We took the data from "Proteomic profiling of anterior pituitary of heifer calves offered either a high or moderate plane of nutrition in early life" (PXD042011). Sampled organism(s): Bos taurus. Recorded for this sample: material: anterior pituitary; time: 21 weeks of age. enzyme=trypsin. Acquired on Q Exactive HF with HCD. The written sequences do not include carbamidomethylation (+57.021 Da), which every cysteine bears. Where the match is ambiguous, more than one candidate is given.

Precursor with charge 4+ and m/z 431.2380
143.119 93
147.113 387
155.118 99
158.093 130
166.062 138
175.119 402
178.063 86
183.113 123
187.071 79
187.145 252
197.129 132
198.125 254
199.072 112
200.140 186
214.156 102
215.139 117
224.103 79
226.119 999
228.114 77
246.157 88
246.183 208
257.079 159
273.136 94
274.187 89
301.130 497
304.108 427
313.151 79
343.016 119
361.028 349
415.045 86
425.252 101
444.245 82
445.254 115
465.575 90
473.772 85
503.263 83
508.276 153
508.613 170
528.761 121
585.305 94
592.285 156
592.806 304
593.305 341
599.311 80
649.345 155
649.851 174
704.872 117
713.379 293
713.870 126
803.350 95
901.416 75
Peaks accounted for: 147.113 [y1], 183.113 [b2-NH3], 200.140 [b2], 425.252 [b4], 444.245 [y7^2+], 508.276 [y13^3+], 508.613 [y13^3+ iso1], 592.806 [y10^2+], 593.305 [y10^2+ iso1], 599.311 [y5-NH3], 649.345 [y11^2+], 649.851 [y11^2+ iso1], 704.872 [y12-NH3^2+], 713.379 [y12^2+]
Likeliest peptide: AKPQIPAERDREPSK
Conf.: very likely, 90%
Modified residues: none
Precursor mass error: +0.5 ppm
Explained intensity: 29%
Backbone bonds with an ion: 6 of 14
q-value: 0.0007
Source protein: Ubiquitin carboxyl-terminal hydrolase 8 (USP8, Q0IIM6)
Species: Bos taurus
Measured neutral mass: 1720.923 Da